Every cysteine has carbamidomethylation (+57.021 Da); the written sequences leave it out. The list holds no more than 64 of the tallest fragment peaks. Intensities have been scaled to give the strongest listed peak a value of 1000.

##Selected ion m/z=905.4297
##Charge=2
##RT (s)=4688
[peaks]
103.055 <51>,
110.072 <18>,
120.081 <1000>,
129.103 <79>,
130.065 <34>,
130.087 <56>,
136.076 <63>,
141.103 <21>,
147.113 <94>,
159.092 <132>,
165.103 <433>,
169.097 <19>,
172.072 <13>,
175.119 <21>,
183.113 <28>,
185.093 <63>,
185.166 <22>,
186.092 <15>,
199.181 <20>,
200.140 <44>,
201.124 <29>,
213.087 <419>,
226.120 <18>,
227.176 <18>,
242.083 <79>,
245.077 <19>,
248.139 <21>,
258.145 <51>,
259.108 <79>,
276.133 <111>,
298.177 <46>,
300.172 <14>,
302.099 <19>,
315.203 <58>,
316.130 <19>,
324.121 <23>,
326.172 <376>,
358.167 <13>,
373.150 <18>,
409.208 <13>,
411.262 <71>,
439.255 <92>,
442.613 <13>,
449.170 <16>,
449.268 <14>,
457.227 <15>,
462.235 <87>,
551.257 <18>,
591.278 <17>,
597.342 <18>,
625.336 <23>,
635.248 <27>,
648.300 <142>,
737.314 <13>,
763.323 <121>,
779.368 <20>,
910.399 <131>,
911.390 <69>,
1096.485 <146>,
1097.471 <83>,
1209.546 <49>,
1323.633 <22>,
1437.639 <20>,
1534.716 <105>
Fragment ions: 147.11 is y1, 462.24 is y3, 591.28 is y4, 648.30 is y5, 763.32 is y6, 910.40 is y7, 1096.49 is y8, 1209.55 is y9, 276.13 is b2, 1534.72 is b12, 129.10 is y1-18, 130.09 is y1-17, 258.15 is y2-18, 259.11 is b2-17, 248.14 is a2, 185.09 is internal PD-28, 199.18 is internal LL-28, 213.09 is internal PD, 226.12 is internal QP, 227.18 is internal LL, 300.17 is internal LW, 302.10 is internal DGE, 316.13 is internal EW, 326.17 is internal PDL, 373.15 is internal GEW, 439.26 is internal PDLL, 449.17 is internal FDGE, 625.34 is internal PDLLW, 120.08 is immonium F, 159.09 is immonium W
Proposed sequence: FQPDLLWFDGEWEK (99%)
Theoretical neutral mass: 1808.8410 Da
Mass error: +2.1 ppm
Explained intensity: 71%
Bond coverage: 10 of 13
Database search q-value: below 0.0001
Residues whose order the peaks leave open: F1-Q2, P3-L5

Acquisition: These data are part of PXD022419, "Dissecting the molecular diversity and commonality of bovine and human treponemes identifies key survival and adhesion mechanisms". Experimental condition: material: cell pellet. Digestion of the proteins employed trypsin. The measurements were made on Q Exactive.